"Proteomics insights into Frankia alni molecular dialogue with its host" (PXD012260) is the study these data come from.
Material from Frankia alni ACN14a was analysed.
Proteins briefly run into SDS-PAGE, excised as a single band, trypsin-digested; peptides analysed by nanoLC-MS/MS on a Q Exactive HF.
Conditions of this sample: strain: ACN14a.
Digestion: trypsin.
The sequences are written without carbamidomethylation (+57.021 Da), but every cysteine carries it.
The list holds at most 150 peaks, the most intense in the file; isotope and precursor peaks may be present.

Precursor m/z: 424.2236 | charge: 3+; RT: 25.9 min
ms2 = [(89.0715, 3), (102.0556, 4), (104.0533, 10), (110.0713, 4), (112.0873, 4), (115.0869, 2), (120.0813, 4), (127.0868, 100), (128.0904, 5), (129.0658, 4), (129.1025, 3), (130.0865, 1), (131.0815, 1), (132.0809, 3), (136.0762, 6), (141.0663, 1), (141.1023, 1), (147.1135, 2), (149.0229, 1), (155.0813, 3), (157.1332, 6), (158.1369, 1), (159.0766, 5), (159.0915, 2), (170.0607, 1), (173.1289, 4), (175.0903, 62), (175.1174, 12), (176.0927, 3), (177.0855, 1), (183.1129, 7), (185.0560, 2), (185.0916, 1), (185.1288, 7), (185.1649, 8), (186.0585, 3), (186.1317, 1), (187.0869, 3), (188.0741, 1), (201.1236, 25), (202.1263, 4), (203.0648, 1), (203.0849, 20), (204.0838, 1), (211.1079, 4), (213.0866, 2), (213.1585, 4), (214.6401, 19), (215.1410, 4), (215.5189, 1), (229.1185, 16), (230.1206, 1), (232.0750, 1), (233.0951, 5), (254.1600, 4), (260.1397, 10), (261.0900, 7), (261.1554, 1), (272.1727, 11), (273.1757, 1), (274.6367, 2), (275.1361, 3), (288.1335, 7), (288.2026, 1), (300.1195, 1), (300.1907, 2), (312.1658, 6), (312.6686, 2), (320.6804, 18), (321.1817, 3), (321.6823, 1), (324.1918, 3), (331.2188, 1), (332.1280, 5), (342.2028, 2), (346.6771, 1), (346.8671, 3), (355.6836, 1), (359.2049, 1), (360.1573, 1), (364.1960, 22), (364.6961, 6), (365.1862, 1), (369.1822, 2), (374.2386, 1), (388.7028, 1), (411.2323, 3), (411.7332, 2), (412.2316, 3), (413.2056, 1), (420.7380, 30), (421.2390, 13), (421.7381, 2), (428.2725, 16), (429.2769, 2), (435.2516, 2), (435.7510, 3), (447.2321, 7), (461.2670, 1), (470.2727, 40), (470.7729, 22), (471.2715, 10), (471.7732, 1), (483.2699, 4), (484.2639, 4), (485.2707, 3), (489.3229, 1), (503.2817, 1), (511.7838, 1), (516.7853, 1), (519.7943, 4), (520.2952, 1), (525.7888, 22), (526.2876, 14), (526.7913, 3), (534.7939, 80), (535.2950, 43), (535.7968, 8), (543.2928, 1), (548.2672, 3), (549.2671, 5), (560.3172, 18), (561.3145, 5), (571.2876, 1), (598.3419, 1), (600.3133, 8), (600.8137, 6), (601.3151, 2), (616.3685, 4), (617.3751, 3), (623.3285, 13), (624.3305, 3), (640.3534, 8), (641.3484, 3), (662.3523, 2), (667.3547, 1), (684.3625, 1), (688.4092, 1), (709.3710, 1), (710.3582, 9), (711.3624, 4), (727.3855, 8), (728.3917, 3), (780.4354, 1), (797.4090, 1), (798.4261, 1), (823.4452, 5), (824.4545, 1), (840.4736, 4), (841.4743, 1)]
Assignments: 102.06: immonium E, 104.05: immonium M, 112.09: immonium R-NH3, 173.13: internal-LS-CO, 175.09: a2, 175.12: y1, 176.09: a2 iso1, 183.11: internal-LS-H2O, 185.09: internal-SP, 185.16: internal-VL-CO, 201.12: internal-LS, 202.13: internal-LS iso1, 203.08: b2, 211.11: internal-EV-H2O, 213.09: internal-PD, 213.16: internal-VL, 214.64: y3++, 215.14: y3++ iso1, 229.12: internal-EV, 230.12: internal-EV iso1, 233.10: internal-ME-CO, 254.16: y2-H2O, 261.09: internal-ME, 272.17: y2, 273.18: y2 iso1, 300.12: internal-SPD, 300.19: internal-VLS, 312.17: y5-NH3++, 312.67: y5-NH3++ iso1, 320.68: y5++, 321.18: y5++ iso1, 321.68: y5++ iso2, 324.19: internal-EVL-H2O, 332.13: b3, 342.20: internal-EVL, 355.68: y6-NH3++, 360.16: internal-MEV, 364.20: y6++, 364.70: y6++ iso1, 413.21: internal-LSPD, 420.74: y7++, 421.24: y7++ iso1, 421.74: y7++ iso2, 428.27: y3, 429.28: y3 iso1, 461.27: y8-H2O++, 470.27: y8++, 470.77: y8++ iso1, 471.27: y8++ iso2, 471.77: y8++ iso3, 525.79: y9-H2O++, 526.29: y9-H2O++ iso1, 526.79: y9-H2O++ iso2, 534.79: y9++, 535.30: y9++ iso1, 535.80: y9++ iso2, 600.31: y10++, 600.81: y10++ iso1, 601.32: y10++ iso2, 623.33: y5-NH3, 624.33: y5-NH3 iso1, 640.35: y5, 709.37: y6-H2O, 710.36: b7-H2O, 711.36: b7-H2O iso1, 727.39: y6, 728.39: y6 iso1, 823.45: y7-NH3, 824.45: y7-NH3 iso1, 840.47: y7, 841.47: y7 iso1
Rank 1: AMEVLSPDRPR
Assignment confidence: 99%
Mods: none
Molecular formula: C53H91N17O17S
Calculated monoisotopic mass: 1269.6500 Da
Matched intensity: 69%
Backbone bonds with an ion: 9 of 10
Protein: LexA repressor (lexA, Q0RDY1)
Position in protein: 91-101
Taxon: Frankia alni
Residues the ladder does not order: P7-D8